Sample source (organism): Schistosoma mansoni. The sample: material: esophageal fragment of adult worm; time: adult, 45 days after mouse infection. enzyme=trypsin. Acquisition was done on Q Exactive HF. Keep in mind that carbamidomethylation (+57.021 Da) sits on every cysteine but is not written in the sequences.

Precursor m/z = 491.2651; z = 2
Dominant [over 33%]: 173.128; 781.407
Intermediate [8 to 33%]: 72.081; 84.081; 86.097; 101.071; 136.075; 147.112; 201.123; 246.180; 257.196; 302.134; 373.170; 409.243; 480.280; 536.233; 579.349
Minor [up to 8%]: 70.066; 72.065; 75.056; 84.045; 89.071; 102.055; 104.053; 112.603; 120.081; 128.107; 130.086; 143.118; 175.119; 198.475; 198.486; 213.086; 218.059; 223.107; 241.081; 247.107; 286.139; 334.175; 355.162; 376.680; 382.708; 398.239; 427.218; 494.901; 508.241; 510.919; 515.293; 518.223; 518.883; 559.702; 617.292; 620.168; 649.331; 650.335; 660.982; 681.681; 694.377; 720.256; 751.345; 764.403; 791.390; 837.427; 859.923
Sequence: TVSDVAYVK (very strong)
PTMs: none; Molecular formula: C44H72N10O15; Calculated mass: 980.5179 Da; Precursor mass error: -2.3 ppm; Explained intensity: 68%; Backbone bonds with an ion: 7 of 8; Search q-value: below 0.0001; Neutral mass: 980.516 Da; Order not shown by the fragments: T1-V2
Annotation:
| m/z | ion |
|---|---|
| 147.11 | y1 |
| 246.18 | y2 |
| 409.24 | y3 |
| 480.28 | y4 |
| 579.35 | y5 |
| 694.38 | y6 |
| 781.41 | y7 |
| 201.12 | b2 |
| 130.09 | y1-17 |
| 173.13 | a2 |
| 286.14 | int(DVA) |
| 302.13 | int(VSD) |
| 334.18 | int(VAY) |
| 373.17 | int(SDVA) |
| 72.08 | immonium V |
| 84.08 | immonium K-17 |
| 136.08 | immonium Y |